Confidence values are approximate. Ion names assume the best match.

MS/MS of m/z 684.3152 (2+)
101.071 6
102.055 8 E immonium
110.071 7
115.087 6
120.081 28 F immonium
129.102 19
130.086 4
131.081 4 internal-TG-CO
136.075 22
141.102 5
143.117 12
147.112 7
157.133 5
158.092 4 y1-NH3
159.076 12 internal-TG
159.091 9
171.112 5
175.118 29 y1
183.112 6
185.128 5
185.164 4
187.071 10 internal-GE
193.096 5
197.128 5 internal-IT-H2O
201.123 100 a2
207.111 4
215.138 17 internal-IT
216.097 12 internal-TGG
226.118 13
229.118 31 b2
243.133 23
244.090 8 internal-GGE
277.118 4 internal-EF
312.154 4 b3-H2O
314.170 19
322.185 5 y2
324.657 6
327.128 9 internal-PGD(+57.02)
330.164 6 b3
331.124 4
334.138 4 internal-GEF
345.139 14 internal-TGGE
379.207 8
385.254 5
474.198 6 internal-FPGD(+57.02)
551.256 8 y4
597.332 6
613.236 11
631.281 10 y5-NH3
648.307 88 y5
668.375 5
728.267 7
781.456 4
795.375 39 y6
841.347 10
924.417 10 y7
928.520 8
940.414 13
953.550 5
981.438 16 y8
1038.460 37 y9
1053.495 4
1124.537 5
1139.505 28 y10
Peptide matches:
1. DITGGEFPGD(+57.02)FR (prob. 0.70)
2. something unlisted (prob. 0.30)

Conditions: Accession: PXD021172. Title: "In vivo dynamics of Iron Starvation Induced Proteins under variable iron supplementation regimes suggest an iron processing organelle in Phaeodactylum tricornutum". The sample is from Phaeodactylum tricornutum. enzyme=trypsin. Data were collected on Q Exactive Plus.